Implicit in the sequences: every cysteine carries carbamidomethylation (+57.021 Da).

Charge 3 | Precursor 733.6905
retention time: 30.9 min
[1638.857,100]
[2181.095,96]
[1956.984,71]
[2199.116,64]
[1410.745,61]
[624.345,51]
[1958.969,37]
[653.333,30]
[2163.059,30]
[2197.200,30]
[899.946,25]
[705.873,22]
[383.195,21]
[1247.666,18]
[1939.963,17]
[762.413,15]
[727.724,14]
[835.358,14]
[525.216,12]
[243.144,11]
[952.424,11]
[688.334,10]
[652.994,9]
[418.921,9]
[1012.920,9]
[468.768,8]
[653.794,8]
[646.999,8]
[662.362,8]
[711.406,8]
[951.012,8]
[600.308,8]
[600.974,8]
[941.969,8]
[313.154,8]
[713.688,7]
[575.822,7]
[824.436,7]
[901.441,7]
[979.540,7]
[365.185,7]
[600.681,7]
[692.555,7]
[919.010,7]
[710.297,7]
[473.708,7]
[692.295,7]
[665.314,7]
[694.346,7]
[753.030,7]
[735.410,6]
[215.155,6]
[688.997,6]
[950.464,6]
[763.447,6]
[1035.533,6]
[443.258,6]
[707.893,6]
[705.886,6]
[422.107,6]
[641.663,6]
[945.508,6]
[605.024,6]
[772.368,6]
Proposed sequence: ELGTCDLYPQSLKHNPNGR, probable, 90%
Calculated mass: 2198.0539 Da | Stretches of unproven order: Q10-K13, H14-R19
Marked peaks: 694.346 y6+, 575.822 y10++, 1247.666 y11+, 624.345 y11++, 1410.745 y12+, 705.873 y12++, 762.413 y13++, 1638.857 y14+, 899.946 y15++, 950.464 y16++, 1956.984 y17+, 652.994 y17+++, 1035.533 y18++, 952.424 b8+, 941.969 y16-NH3++, 1939.963 y17-NH3+, 383.195 b4-H2O+, 313.154 int(PQS)

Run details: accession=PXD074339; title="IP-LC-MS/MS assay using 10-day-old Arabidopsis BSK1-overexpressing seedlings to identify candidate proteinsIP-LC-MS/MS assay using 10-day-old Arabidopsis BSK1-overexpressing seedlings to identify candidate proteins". The sample was prepared from Arabidopsis thaliana. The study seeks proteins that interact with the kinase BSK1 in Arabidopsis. Experimental condition: material: seedlings; time: 10 days; extract: anti-GFP immunoprecipitation. Enzyme used for proteolysis: trypsin. How were the spectra acquired? On timsTOF Pro, using CID.